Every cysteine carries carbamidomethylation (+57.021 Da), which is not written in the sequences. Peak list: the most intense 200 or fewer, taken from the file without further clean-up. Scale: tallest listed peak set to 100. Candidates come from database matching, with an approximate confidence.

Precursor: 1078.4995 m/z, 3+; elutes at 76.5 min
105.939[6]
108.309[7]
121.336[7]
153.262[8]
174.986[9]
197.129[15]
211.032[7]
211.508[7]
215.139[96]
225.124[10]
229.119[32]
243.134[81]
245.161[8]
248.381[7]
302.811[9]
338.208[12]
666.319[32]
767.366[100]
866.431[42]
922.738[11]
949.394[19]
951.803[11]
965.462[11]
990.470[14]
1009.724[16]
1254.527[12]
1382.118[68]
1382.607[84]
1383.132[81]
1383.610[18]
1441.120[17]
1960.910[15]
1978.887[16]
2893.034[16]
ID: ELLDPCTCGAHPPYWAGQSNLVTGPSYSR, probability 60%; none of these, probability 40%
Measured neutral mass: 3232.477 Da
Peak labels:
ion	m/z
a2	215.139
b2-18	225.124
internal LD	229.119
b2	243.134
b3-18	338.208
y6	666.319
y7	767.366
y8	866.431
y18(2+)	990.470
b11	1254.527
y25(2+)	1382.118

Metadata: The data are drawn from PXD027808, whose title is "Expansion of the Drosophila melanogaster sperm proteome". The origin of the sample is Drosophila melanogaster. The digestion used trypsin. The measurements were made on Q Exactive.